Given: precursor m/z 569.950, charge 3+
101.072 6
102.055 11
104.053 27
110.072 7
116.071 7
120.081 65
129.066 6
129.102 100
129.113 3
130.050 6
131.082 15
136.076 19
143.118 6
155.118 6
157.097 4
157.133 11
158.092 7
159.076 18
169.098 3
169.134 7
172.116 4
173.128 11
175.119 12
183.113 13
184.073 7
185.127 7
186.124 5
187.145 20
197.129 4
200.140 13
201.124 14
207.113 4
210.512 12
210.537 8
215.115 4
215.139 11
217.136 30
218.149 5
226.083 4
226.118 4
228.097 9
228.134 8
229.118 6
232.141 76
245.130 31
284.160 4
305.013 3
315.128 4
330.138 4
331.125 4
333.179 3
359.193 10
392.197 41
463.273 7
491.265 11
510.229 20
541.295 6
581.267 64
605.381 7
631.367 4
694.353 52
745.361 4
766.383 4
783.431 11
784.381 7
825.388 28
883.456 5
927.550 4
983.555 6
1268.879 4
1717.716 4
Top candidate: QVIEAENVMIAYDGR - firm
Modified residues: none | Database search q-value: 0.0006 | Protein's organism: Bacillus subtilis | Order not fixed by the main ion series: Q1-V2, I3-A5, E6-N7, Y12-D13
Peak identities: 175.119: y_1, 232.141: y_2, 510.229: y_4, 581.267: y_5, 694.353: y_6, 825.388: y_7, 228.134: b_2, 541.295: b_5, 784.381: b_7, 883.456: b_8, 158.092: y_1-NH3, 215.115: y_2-NH3, 330.138: y_3-NH3, 766.383: b_7-H2O, 101.072: a_1, 200.140: a_2, 315.128: int. AEN, 102.055: imm. E, 104.053: imm. M, 129.113: imm. R, 136.076: imm. Y

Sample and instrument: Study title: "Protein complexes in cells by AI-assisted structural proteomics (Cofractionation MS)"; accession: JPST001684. Source organism: Bacillus subtilis subsp. subtilis str. 168. Digestion protease: trypsin. Instrument for these spectra: Q Exactive.